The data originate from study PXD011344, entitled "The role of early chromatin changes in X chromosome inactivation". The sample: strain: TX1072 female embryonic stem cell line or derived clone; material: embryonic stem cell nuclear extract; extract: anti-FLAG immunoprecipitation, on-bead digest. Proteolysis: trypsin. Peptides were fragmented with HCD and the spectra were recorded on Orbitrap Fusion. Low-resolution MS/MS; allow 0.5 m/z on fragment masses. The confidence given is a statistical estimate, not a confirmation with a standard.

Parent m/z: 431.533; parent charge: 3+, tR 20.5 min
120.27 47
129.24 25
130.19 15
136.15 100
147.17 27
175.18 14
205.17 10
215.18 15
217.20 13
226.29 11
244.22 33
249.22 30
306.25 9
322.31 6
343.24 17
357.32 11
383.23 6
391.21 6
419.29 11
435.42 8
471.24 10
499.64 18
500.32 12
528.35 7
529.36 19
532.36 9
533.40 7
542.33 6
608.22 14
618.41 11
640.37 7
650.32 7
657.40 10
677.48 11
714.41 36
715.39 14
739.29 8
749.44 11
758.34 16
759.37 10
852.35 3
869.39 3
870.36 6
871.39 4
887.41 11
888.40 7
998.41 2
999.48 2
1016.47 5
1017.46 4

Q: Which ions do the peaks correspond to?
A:
m/z 129.24: y1-18
m/z 136.15: immonium Y
m/z 147.17: y1
m/z 215.18: y5^3+
m/z 249.22: a2
m/z 322.31: y5^2+
m/z 383.23: b6^2+
m/z 391.21: y3
m/z 435.42: y7-18^2+
m/z 528.35: y4
m/z 650.32: b5
m/z 758.34: y6
m/z 759.37: y6 isotope
m/z 869.39: y7-18
m/z 870.36: y7-17
m/z 871.39: y7-17 isotope
m/z 887.41: y7
m/z 888.40: y7 isotope
m/z 998.41: y8-18
m/z 999.48: y8-18 isotope
m/z 1016.47: y8

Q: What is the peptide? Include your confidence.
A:
1. YLEEDDHMIK - confident, 99%